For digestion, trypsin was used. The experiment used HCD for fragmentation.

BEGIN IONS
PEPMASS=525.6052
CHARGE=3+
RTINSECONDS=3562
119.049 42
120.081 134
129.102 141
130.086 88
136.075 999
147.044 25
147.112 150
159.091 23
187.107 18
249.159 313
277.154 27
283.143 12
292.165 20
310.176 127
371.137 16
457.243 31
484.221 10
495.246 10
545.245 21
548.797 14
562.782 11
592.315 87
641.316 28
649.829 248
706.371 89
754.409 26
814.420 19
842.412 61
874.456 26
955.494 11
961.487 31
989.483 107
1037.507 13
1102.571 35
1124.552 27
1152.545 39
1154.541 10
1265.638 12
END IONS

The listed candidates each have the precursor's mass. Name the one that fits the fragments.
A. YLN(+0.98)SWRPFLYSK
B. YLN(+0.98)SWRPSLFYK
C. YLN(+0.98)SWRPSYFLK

B, namely YLN(+0.98)SWRPSLFYK.

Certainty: 0.99
Matched peaks: 120.08 = Imm-F | 129.10 = y1-H2O | 130.09 = y1-NH3 | 136.08 = Imm-Y | 147.11 = y1 | 159.09 = Imm-W | 249.16 = a2 | 277.15 = b2 | 292.17 = y2-H2O | 310.18 = y2 | 457.24 = y3 | 545.25 = int. N(+0.98)SWR | 548.80 = y8(2+) | 592.32 = y9(2+) | 641.32 = y10-NH3(2+) | 649.83 = y10(2+) | 706.37 = y11(2+) | 754.41 = y6 | 1265.64 = b10